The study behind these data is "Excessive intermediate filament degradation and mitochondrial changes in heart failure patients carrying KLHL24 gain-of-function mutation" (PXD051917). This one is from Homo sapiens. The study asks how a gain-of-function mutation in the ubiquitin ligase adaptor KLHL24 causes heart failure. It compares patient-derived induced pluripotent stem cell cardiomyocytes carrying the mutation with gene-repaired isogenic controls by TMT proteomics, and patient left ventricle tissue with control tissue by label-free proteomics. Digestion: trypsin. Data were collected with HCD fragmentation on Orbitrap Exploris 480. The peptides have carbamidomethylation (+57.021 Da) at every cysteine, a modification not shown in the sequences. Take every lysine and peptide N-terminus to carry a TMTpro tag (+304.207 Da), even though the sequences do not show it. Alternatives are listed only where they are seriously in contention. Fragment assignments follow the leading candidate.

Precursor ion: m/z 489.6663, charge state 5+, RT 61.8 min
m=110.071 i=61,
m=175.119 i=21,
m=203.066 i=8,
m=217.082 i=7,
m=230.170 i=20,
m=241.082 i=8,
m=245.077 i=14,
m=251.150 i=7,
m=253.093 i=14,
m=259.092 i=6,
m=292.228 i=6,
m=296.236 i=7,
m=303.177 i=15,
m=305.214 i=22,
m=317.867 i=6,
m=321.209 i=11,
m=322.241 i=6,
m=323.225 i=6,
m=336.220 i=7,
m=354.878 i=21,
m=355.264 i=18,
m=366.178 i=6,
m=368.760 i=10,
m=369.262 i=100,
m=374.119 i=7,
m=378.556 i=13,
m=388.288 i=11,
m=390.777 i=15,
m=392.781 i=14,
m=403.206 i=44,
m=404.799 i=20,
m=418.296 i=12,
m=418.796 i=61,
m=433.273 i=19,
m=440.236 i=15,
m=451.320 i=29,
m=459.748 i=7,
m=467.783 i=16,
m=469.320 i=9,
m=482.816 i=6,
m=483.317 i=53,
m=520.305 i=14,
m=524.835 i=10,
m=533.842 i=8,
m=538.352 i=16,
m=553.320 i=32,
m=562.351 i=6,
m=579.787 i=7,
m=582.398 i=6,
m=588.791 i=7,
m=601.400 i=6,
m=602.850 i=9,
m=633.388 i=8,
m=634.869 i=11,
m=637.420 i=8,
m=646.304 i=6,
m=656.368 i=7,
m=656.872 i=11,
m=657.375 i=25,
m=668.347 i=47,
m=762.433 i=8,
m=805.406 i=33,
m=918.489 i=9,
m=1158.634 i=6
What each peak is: 369.262 b1^2+ | 418.796 b2^2+ | 110.071 immonium H | 483.317 b3^2+ | 668.347 y5 | 403.206 y6^2+ | 805.406 y6 | 553.320 y4 | 305.214 intact tag | 175.119 y1 | 303.177 y2 | 440.236 y3 | 245.077 internal-DE | 253.093 internal-HD | 634.869 b6^2+ | 524.835 b4-18^2+ | 918.489 y7 | 533.842 b4^2+ | 241.082 internal-EE-18 | 203.066 internal-SD | 588.791 y9^2+ | 217.082 internal-DE-28 | 251.150 internal-IH | 579.787 y9-18^2+ | 459.748 y7^2+ | 374.119 internal-DEE | 259.092 internal-EE | 646.304 y10^2+ | 366.178 internal-IHD
Peptide: KVETSDEEIHDLHQR
Probability: 0.99
Mods: only the fixed ones
Calculated mass: 2443.2952 Da
Cleavages seen: 13 of 14
From protein: Epoxide hydrolase 1 (EPHX1, P07099)
Precursor neutral mass: 2443.295 Da